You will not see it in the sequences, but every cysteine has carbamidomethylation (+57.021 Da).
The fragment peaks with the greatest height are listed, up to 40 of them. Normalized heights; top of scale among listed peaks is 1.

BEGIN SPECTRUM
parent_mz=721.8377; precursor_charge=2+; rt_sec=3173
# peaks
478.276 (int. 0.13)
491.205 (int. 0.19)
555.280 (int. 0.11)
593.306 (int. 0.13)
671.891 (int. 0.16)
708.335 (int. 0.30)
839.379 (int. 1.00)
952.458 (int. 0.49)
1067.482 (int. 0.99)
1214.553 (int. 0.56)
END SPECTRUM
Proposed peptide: DLFDIMDDW(+3.99)LR
Match confidence: 85%
Lower-ranked matches: none found
Modifications: oxidation to kynurenine on W9
Theoretical neutral mass: 1441.6548 Da
Precursor mass error: +4.2 ppm
Matched intensity: 93%
From protein: Photosystem II D2 protein (psbD, P56761)
Residues whose order the peaks leave open: D1-L2, W9-R11
Fragment ions: 478.28 y3, 491.21 b4, 593.31 y4, 708.34 y5, 839.38 y6, 952.46 y7, 1067.48 y8, 1214.55 y9

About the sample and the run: Organism: Arabidopsis thaliana. Sample details: strain: Col-0; time: 2.5 weeks growth; medium: soil, 16 hour photoperiod. Cleavage enzyme: trypsin. Spectra were acquired on Q Exactive.